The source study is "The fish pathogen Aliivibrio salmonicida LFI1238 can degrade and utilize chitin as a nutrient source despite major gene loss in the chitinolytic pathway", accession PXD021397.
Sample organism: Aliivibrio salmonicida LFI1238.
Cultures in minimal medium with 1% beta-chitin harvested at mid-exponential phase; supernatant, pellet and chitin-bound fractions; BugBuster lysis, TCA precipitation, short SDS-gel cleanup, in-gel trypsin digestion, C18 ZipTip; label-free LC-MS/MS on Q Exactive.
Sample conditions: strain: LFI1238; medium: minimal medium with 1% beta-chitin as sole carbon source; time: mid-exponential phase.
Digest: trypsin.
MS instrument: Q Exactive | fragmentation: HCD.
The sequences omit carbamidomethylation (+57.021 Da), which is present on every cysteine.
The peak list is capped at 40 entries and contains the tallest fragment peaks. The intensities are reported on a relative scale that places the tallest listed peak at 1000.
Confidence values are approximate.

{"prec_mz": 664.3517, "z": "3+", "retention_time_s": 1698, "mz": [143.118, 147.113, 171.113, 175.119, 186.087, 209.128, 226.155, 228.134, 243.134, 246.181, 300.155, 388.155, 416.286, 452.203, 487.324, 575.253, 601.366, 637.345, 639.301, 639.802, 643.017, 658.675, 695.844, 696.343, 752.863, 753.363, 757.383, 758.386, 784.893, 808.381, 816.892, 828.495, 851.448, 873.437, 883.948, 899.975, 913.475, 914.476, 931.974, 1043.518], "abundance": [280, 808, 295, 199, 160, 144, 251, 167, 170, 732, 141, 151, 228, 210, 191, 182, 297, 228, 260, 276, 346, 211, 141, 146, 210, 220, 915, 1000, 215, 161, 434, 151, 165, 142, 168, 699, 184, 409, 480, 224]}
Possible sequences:
  KPGM[+15.9949]DRSDLFNINAGIVK, 0.99
Mods: oxidation on M4; Molecular formula: C86H143N25O27S; Calculated mass: 1990.0306 Da; Bonds covered: 11 of 17; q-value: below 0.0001; Protein: Malate dehydrogenase (mdh, B6EL39); Location: 82-99; Taxon: Aliivibrio salmonicida; Measured neutral mass: 1990.033 Da
Assignments: 147.113 y1; 246.181 y2; 899.975 y17-CH4SO^2+; 931.974 y17^2+; 816.892 b15^2+; 643.017 parent-CH4SO^3+; 601.366 y6; 171.113 int. GI; 143.118 int. GI-CO; 639.802 b11^2+ isotope; 639.301 b11^2+; 226.155 b2; 416.286 y4; 637.345 y12-NH3^2+; 753.363 b13^2+ isotope; 658.675 parent-NH3^3+; 452.203 b8^2+; 752.863 b13^2+; 487.324 y5; 228.134 int. NI; 808.381 b15-NH3^2+; 186.087 int. NA; 828.495 y8; 696.343 b12^2+ isotope; 209.128 b2-NH3; 873.437 b16^2+; 695.844 b12^2+